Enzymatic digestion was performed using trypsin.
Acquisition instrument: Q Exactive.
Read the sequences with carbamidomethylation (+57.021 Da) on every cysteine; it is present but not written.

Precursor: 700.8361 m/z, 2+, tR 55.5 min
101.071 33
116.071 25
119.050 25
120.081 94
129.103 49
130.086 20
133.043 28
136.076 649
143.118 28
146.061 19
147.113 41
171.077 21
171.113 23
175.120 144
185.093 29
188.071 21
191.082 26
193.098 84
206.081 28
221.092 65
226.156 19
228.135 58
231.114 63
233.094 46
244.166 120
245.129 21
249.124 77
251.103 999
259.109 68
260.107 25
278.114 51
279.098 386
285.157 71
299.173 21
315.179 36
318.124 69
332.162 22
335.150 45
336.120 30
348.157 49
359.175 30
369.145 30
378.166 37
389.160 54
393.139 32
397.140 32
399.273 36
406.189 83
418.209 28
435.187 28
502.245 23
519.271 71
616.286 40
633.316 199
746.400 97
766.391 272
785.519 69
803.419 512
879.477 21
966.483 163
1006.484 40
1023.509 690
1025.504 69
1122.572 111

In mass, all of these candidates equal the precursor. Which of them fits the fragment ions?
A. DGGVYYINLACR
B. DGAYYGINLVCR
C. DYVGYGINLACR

The answer is C, DYVGYGINLACR.

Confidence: very strong, 99%
Peak annotations: {"a2": 251.103, "y9": 1023.509, "imm(Y)": 136.076, "y7": 803.419, "b2": 279.098, "y5": 633.316, "y8": 966.483, "y1": 175.120, "y10": 1122.572, "y6": 746.400, "internal-GY-28": 193.098, "y3": 406.189, "internal-GIN": 285.157, "y4": 519.271, "y2-17": 318.124, "internal-GY": 221.092, "internal-IN": 228.135, "y3-17": 389.160, "internal-GYG": 278.114, "y2": 335.150, "y5-17": 616.286, "y9-17": 1006.484, "b3": 378.166, "imm(C(cam))": 133.043, "b4": 435.187, "internal-GI-28": 143.118, "y4-17": 502.245, "internal-GI": 171.113, "internal-NLA": 299.173}